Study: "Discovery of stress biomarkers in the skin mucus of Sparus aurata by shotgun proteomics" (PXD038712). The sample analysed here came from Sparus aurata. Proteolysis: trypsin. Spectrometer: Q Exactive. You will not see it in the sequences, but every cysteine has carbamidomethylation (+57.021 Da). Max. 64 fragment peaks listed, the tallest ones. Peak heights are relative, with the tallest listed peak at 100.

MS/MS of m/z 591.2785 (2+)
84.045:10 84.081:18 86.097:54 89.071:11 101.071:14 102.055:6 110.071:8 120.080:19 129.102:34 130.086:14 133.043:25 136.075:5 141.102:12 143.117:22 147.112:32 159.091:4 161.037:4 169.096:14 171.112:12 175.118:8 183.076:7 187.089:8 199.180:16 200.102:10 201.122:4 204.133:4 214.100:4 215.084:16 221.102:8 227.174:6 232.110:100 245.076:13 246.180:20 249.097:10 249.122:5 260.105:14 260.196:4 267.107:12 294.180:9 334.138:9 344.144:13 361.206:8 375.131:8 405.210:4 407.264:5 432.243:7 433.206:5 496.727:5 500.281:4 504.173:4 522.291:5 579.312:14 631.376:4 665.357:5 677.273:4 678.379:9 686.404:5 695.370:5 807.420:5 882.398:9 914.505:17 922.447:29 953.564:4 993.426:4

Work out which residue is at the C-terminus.
Residue: lysine (K).

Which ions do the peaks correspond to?
84.045  immonium E-H2O
84.081  immonium K-NH3
102.055  immonium E
120.080  immonium F
129.102  y1-H2O
130.086  y1-NH3
133.043  a1
147.112  y1
232.110  a2
246.180  y2
260.105  b2
334.138  int(FAD)
344.144  int(VDE)
361.206  y3
375.131  b3
432.243  y4
433.206  int(VFAD)
504.173  b4
579.312  y5
678.379  y6
807.420  y7
922.447  y8

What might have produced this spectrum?
CVDEVFADVK (99%)

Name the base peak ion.
Assignment for m/z 232.110: a2, i.e. the first 2 residues (CV), charge 1+, minus CO.

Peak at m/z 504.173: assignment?
It is b4 at m/z 504.173: the first 4 residues (CVDE), charge 1+.

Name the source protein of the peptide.
UMP-CMP kinase (CMPK1, A0A671WXY1), residues 203 to 212.